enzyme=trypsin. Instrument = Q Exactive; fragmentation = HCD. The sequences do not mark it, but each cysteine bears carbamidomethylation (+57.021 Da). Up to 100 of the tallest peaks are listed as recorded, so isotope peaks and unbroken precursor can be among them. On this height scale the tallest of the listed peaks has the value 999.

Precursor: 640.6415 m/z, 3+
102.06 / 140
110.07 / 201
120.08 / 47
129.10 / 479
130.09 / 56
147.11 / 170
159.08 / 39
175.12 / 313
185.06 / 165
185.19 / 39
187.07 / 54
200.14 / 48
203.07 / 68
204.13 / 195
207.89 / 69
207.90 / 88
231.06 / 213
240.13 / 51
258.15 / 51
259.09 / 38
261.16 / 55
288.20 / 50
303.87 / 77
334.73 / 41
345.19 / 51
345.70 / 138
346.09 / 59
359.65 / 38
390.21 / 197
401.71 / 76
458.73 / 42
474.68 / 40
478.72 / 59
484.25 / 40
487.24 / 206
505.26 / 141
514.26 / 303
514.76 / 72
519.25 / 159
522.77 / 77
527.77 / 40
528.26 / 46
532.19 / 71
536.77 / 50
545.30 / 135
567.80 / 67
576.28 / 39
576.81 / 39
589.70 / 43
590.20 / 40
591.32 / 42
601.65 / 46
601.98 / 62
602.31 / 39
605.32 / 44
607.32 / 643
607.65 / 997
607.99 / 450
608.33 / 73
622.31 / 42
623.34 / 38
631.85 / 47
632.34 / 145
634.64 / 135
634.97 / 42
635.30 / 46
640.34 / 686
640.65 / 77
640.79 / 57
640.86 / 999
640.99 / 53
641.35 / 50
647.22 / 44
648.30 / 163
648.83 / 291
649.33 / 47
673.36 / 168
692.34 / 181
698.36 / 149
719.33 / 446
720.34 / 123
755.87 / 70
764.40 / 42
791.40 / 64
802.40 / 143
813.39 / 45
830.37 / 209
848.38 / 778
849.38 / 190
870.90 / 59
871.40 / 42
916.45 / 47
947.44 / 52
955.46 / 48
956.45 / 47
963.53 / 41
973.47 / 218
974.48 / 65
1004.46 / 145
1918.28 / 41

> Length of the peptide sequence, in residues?
Number of residues: 17.

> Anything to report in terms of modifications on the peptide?
No modifications to list.

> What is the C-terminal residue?
That is lysine (K).

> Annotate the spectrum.
102.06 (Imm-E), 129.10 (y1-H2O), 130.09 (y1-NH3), 147.11 (y1), 204.13 (y2), 390.21 (y3), 401.71 (b7²⁺), 458.73 (b8²⁺), 478.72 (b9-NH3²⁺), 487.24 (b9²⁺), 519.25 (y4), 527.77 (b10-H2O²⁺), 528.26 (b10-NH3²⁺), 536.77 (b10²⁺), 634.64 (precursor-H2O³⁺), 634.97 (precursor-H2O³⁺ M+1), 635.30 (precursor-H2O³⁺ M+2), 648.30 (y5), 673.36 (b6), 719.33 (y6), 720.34 (y6 M+1), 802.40 (b7), 830.37 (y7-H2O), 848.38 (y7), 849.38 (y7 M+1), 916.45 (b8), 947.44 (y8), 955.46 (b9-H2O), 956.45 (b9-NH3), 973.47 (b9), 974.48 (b9 M+1), 1004.46 (y9)

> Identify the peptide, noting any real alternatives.
RKTTGEENGVEAEEWGK
Confidence in the match: 99%

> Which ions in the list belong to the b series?
b6, b7, b8, b9 and b10.